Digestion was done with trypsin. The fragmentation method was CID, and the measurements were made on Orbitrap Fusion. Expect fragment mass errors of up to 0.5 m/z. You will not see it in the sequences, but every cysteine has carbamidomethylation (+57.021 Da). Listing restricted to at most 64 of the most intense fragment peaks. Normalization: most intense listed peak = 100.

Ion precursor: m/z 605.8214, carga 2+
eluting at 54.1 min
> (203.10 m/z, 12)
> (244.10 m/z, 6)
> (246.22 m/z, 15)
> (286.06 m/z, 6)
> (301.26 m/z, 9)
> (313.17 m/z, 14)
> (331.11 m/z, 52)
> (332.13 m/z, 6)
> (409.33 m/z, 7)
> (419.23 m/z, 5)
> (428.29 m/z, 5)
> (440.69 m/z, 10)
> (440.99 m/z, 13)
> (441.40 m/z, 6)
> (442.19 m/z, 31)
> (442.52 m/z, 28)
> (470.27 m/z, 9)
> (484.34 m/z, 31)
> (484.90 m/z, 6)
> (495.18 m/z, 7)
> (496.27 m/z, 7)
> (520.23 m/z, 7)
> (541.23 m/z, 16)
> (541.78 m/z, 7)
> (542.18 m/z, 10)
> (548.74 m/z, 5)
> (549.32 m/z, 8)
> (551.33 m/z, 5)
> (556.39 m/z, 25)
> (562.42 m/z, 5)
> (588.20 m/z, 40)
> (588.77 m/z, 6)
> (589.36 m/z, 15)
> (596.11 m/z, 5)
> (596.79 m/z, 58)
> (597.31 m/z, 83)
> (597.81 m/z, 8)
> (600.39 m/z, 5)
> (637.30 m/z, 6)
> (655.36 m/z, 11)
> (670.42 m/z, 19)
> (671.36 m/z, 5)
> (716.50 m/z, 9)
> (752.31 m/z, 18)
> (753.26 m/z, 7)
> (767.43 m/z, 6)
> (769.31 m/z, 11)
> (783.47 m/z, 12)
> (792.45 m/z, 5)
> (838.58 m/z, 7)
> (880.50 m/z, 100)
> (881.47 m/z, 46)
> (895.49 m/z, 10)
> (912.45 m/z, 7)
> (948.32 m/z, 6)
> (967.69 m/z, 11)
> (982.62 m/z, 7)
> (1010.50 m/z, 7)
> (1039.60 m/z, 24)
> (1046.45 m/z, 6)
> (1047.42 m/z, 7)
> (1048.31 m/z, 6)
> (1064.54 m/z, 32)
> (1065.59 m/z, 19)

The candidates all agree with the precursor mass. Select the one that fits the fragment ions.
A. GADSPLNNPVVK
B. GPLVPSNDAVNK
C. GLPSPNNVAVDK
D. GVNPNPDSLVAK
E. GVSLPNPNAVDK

Pick A, GADSPLNNPVVK. The counts of b and y ions that match are 17 for A, 3 for B, 2 for C, 2 for D and 4 for E.

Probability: 0.99
Interpreted peaks:
mz,ion
246.22,y2
442.19,y4
556.39,y5
670.42,y6
783.47,y7
880.50,y8
440.99,y8 2+
967.69,y9
484.34,y9 2+
541.78,y10 2+
244.10,b3
331.11,b4
428.29,b5
541.23,b6
655.36,b7
769.31,b8
1064.54,b11
313.17,b4-H2O
637.30,b7-H2O
752.31,b8-NH3
1046.45,b11-H2O
1047.42,b11-NH3
597.31,parent-H2O 2+
671.36,y6 iso1
753.26,b8-NH3 iso1
881.47,y8 iso1